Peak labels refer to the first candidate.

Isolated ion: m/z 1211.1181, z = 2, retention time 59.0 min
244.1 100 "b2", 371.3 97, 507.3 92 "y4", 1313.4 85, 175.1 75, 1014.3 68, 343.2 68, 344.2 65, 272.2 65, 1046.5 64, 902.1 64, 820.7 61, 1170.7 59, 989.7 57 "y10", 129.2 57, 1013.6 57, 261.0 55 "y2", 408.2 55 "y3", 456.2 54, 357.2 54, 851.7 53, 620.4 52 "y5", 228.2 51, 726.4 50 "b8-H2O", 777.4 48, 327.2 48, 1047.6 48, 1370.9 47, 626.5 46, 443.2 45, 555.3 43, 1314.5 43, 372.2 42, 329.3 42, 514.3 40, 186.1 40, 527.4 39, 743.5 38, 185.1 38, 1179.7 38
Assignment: KDGTITAGSASQISDGAAAVIVM[+15.9949]NK
Confidence: good, 90%
PTMs: oxidation on M23
Precursor mass error: -0.0 ppm
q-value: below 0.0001
Species: Mycolicibacterium smegmatis
Observed mass: 2420.222 Da

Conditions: The sample was obtained from Mycolicibacterium smegmatis. Experimental condition: material: whole cells; medium: Middlebrook 7H9; time: mid-exponential phase (OD600 0.8); genotype: wild type. The peptides come from proteins digested with trypsin. Instrument of acquisition: Orbitrap Fusion. Fragment m/z values are accurate only to about 0.5.